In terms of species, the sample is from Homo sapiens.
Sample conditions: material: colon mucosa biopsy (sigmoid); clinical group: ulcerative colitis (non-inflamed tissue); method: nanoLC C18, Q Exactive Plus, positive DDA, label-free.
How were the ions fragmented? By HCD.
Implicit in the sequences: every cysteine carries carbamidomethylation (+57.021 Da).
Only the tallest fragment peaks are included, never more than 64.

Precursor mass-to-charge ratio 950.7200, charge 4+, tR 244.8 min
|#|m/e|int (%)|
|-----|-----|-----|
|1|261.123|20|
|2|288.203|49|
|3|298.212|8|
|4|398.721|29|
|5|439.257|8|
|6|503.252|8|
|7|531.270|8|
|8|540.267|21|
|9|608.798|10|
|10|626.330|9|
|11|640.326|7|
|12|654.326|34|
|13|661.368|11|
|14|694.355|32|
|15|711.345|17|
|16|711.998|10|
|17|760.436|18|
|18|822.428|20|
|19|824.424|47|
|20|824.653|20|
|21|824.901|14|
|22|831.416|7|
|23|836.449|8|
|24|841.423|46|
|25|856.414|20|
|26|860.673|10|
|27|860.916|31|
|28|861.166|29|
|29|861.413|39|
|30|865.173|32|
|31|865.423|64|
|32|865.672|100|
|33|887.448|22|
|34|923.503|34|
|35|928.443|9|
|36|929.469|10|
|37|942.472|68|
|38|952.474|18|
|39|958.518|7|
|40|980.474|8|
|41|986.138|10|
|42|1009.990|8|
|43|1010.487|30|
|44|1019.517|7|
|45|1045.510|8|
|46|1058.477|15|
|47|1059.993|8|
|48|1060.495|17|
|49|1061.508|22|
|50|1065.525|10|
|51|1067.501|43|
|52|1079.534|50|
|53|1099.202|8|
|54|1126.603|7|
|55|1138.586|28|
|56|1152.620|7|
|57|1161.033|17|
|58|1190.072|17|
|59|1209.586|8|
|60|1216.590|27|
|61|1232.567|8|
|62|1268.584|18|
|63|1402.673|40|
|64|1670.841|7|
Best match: TLKYPIEHGIITNWDDMEKIWHHTFYNELR
Conf.: strong
Precursor mass error: -2.8 ppm
Intensity explained: 50%
Backbone bonds with an ion: 12 of 29
Peak labels:
865.672	y27^4 iso2
942.472	y7
865.423	y27^4 iso1
1079.534	y8
288.203	y2
841.423	y6
1067.501	y16^2
1402.673	y10
694.355	y5
865.173	y27^4
1216.590	y9
1061.508	y8-H2O
540.267	y8^2
822.428	y12^2
952.474	y14^2
1058.477	y16-H2O^2
608.798	y9^2
711.998	y16^3
503.252	internal YPIE
531.270	y8-H2O^2
1009.990	y15^2